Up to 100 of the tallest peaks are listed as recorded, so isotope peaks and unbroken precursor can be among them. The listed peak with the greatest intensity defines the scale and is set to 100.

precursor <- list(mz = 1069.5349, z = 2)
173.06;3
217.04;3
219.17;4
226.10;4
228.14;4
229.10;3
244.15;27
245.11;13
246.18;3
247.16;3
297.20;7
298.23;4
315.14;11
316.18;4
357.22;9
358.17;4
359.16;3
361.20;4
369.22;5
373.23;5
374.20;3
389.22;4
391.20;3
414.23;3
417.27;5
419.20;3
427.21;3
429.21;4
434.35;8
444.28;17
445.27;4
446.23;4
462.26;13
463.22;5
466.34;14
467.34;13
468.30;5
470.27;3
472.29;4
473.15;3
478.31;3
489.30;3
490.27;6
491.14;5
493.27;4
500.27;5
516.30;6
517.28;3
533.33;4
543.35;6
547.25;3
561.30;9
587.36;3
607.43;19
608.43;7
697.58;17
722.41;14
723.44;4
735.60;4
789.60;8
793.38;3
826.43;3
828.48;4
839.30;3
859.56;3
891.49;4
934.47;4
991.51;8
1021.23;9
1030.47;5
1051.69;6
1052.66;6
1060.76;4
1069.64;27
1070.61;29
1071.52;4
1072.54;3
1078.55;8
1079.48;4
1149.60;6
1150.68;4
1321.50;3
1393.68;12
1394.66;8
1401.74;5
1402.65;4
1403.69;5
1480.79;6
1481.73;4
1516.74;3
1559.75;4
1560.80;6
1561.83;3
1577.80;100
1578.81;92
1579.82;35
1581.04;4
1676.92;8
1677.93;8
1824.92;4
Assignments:
607.43,y5
722.41,y6 +D
934.47,y8 +PD
991.51,y9 +G
1078.55,y10 +S
1149.60,y11 +A
1393.68,y13 +PF
697.58,y13++
1480.79,y14 +S
1577.80,y15 +P
789.60,y15++
1676.92,y16 +V
173.06,b2 +TA
244.15,b3 +A
315.14,b4 +A
462.26,b5 +F
561.30,b6 +V
1559.75,y15-H2O
226.10,b3-H2O
297.20,b4-H2O
444.28,b5-H2O
543.35,b6-H2O
463.22,b5 isotope
608.43,y5 isotope
723.44,y6 isotope
1079.48,y10 isotope
1150.68,y11 isotope
1394.66,y13 isotope
1481.73,y14 isotope
1578.81,y15 isotope
1677.93,y16 isotope
Peptide: TAAAFVPSPFASGPDDGVLYR
Posterior probability: 0.99
PTMs: none | Elemental formula: C98H144N24O30 | Calculated mass: 2137.0480 Da | Precursor error: +3.4 ppm | Matched intensity: 53% | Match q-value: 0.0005

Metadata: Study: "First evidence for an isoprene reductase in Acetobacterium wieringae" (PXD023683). An anaerobic enrichment culture dominated by Acetobacterium wieringae (with a minor Comamonas sp.) was grown on H2/bicarbonate with or without isoprene to find proteins involved in isoprene reduction to methylbutene. Label-free comparative metaproteomics of replicate cultures from both conditions was combined with metagenome-assembled genomes. Proteins were proteolysed with trypsin. Instrument = Orbitrap Fusion Lumos; fragmentation = HCD. Low-resolution MS/MS; allow 0.5 m/z on fragment masses.